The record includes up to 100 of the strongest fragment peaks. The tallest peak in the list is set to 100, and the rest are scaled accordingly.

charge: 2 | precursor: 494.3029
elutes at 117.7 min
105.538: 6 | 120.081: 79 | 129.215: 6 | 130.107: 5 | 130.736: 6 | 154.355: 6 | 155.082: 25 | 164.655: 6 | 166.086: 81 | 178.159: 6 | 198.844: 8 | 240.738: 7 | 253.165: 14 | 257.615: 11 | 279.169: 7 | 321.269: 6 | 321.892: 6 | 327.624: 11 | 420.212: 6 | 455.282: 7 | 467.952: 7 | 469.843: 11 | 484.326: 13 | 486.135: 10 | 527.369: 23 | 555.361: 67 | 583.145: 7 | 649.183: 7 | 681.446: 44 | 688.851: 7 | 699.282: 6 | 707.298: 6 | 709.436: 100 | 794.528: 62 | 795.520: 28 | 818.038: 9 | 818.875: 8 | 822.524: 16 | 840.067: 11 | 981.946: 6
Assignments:
166.09 y1
279.17 y2
484.33 b4
555.36 b5
709.44 b7
822.52 b8
253.17 b2-NH3
527.37 a5
681.45 a7
794.53 a8
155.08 internal PG
120.08 immonium F
Peptide candidates:
1) LRTLAPGLF	99%
Calculated mass: 986.5913 Da; Error: -0.1 ppm; Intensity explained: 70%; Backbone bonds with an ion: 4 of 8; Order taken from the database: L1-L4, P6-G7

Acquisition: Derived from Homo sapiens. The study profiles HLA class I and class II (HLA-DR) ligandomes of primary acute myeloid leukemia tumor samples and two AML cell lines to look for endogenous neoantigens from recurrent shared mutations such as NPM1. Thirteen patient PBMC samples were each measured three times with complementary acquisition methods on an Orbitrap Elite, and the cell lines were measured on a Fusion Lumos. Sample details: material: peripheral blood mononuclear cells; clinical group: acute myeloid leukemia; extract: HLA-bound peptides (immunoprecipitation). The peptides were analyzed without enzymatic digestion. The spectra were recorded with HCD fragmentation.